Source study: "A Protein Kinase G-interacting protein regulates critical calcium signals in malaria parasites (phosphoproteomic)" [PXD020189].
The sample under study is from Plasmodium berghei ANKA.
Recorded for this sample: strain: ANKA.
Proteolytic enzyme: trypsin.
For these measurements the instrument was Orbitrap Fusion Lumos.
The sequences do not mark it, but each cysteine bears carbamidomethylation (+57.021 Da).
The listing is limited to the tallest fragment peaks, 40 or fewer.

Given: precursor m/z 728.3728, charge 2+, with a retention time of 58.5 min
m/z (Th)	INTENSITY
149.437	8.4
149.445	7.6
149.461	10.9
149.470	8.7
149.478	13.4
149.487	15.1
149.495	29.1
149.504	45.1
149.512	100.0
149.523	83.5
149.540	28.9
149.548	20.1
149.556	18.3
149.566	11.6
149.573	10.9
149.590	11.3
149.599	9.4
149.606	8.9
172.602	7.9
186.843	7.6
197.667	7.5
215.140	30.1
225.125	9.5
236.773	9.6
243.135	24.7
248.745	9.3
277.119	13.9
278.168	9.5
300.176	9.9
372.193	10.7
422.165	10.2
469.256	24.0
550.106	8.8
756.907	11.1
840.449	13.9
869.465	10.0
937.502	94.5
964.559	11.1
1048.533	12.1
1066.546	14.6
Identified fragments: 937.50 is y9, 215.14 is a2, 243.14 is b2, 469.26 is y9^2, 1066.55 is y10, 840.45 is y8, 1048.53 is y10-H2O, 372.19 is b3-H2O, 225.13 is b2-H2O
First choice: ELFEPYGTITSAK
Match probability: 90%
Alternatives: n/a
Mods: none
Error: +1.2 ppm
Matched intensity: 29%
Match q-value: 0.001
Source protein: Polyadenylate-binding protein (PBANKA_1439200, A0A509ASB6)
Protein positions: 425-437
Protein's organism: Plasmodium berghei
Measured neutral mass: 1454.731 Da